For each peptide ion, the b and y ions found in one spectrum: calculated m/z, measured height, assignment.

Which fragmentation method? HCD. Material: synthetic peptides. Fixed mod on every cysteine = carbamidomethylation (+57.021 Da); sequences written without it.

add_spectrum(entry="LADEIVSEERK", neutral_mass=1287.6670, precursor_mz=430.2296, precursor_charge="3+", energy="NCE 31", peakList=[(147.1128,17,"y1"),(185.1284,10,"b2"),(300.1554,4,"b3"),(303.2139,6,"y2"),(324.6692,5,"y5 2+"),(374.2034,3,"y6 2+"),(429.1980,14,"b4"),(430.7455,5,"y7 2+"),(432.2565,15,"y3"),(495.2667,3,"y8 2+"),(552.7802,6,"y9 2+"),(561.2991,14,"y4"),(588.2988,10,"y10 2+"),(648.3311,100,"y5"),(747.3995,72,"y6"),(860.4836,15,"y7"),(989.5262,3,"y8")])

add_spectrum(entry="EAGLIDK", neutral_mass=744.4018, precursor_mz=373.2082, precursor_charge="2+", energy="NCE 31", peakList=[(147.1128,47,"y1"),(201.0870,2,"b2"),(244.6576,3,"y4 2+"),(258.1085,1,"b3"),(262.1397,100,"y2"),(375.2238,65,"y3"),(488.3079,8,"y4"),(545.3293,37,"y5"),(616.3665,5,"y6")])

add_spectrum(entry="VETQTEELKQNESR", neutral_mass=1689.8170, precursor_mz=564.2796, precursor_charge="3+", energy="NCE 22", peakList=[(175.1190,1,"y1"),(229.1183,49,"b2"),(262.1510,3,"y2"),(317.1512,1,"y5 2+"),(330.1660,4,"b3"),(381.1987,2,"y6 2+"),(391.1936,1,"y3"),(437.7407,3,"y7 2+"),(458.2245,1,"b4"),(502.2620,2,"y8 2+"),(505.2365,1,"y4"),(529.7719,1,"b9 2+"),(559.2722,2,"b5"),(566.7833,4,"y9 2+"),(593.8011,1,"b10 2+"),(617.3071,12,"y10 2+"),(633.2951,2,"y5"),(650.8226,1,"b11 2+"),(681.3364,9,"y11 2+"),(715.3439,1,"b12 2+"),(731.8602,100,"y12 2+"),(761.3900,1,"y6"),(796.3815,18,"y13 2+"),(817.3574,1,"b7"),(874.4741,1,"y7"),(930.4415,1,"b8"),(1003.5167,1,"y8"),(1233.6069,1,"y10")])

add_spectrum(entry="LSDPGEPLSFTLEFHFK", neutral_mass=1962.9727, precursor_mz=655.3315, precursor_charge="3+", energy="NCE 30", peakList=[(147.1128,10,"y1"),(201.1234,42,"b2"),(294.1812,24,"y2"),(316.1503,18,"b3"),(410.7213,3,"y6 2+"),(431.2401,24,"y3"),(461.2451,7,"y7 2+"),(534.7793,2,"y8 2+"),(578.2953,42,"y9 2+"),(578.3085,42,"y4"),(599.2672,35,"b6"),(683.3637,76,"y11 2+"),(696.3199,10,"b7"),(707.3511,40,"y5"),(747.8850,2,"y12 2+"),(776.3958,15,"y13 2+"),(809.4039,7,"b8"),(820.4352,38,"y6"),(824.9221,100,"y14 2+"),(882.4356,6,"y15 2+"),(896.4360,6,"b9"),(921.4828,48,"y7"),(925.9516,7,"y16 2+"),(1068.5513,30,"y8"),(1155.5834,52,"y9"),(1268.6674,8,"y10"),(1365.7201,76,"y11"),(1551.7842,3,"y13")])

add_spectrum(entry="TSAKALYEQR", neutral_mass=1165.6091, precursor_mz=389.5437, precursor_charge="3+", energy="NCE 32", peakList=[(175.1190,30,"y1"),(189.0870,13,"b2"),(298.1454,2,"y4 2+"),(303.1775,45,"y2"),(388.2191,2,"b4"),(390.2060,7,"y6 2+"),(432.2201,59,"y3"),(454.2534,17,"y7 2+"),(459.2562,11,"b5"),(489.7720,4,"y8 2+"),(533.2880,7,"y9 2+"),(572.3402,6,"b6"),(595.2834,70,"y4"),(708.3675,54,"y5"),(779.4046,100,"y6"),(907.4996,10,"y7")])

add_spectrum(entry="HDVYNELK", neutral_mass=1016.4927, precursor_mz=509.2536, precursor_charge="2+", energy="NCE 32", peakList=[(147.1128,81,"y1"),(253.0931,100,"b2"),(258.1161,2,"b4 2+"),(260.1969,66,"y2"),(315.1375,6,"b5 2+"),(352.1616,40,"b3"),(379.6588,7,"b6 2+"),(389.2395,8,"y3"),(503.2824,13,"y4"),(515.2249,28,"b4"),(629.2678,48,"b5"),(666.3457,21,"y5"),(758.3104,100,"b6"),(765.4141,41,"y6"),(871.3945,17,"b7"),(880.4411,70,"y7")])

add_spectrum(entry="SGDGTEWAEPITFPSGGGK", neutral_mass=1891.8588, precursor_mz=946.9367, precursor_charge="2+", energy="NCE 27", peakList=[(145.0608,1,"b2"),(147.1128,1,"y1"),(204.1343,1,"y2"),(260.0877,4,"b3"),(261.1557,3,"y3"),(317.1092,2,"b4"),(318.1772,5,"y4"),(405.2092,5,"y5"),(418.1569,6,"b5"),(502.2620,90,"y6"),(547.1995,12,"b6"),(649.3304,23,"y7"),(733.2787,12,"b7"),(750.3781,25,"y8"),(804.3159,16,"b8"),(863.4622,3,"y9"),(933.3585,21,"b9"),(960.5149,100,"y10"),(1089.5575,29,"y11"),(1160.5946,31,"y12"),(1244.5430,1,"b12"),(1346.6740,21,"y13"),(1391.6113,2,"b13"),(1475.7166,5,"y14")])

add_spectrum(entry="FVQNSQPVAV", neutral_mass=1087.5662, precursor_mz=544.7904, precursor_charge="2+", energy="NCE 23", peakList=[(118.0863,100,"y1"),(189.1234,96,"y2"),(247.1441,7,"b2"),(375.2027,8,"b3"),(385.2445,46,"y4"),(576.2776,10,"b5"),(704.3362,83,"b6"),(801.3890,12,"b7")])

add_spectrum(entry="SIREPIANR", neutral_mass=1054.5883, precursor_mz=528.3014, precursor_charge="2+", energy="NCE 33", peakList=[(175.1190,100,"y1"),(201.1234,20,"b2"),(289.1619,6,"y2"),(357.2245,26,"b3"),(360.1990,10,"y3"),(428.2434,9,"y7 2+"),(486.2671,28,"b4"),(570.3358,87,"y5"),(583.3198,7,"b5"),(696.4039,24,"b6"),(699.3784,43,"y6"),(767.4410,30,"b7"),(881.4839,39,"b8")])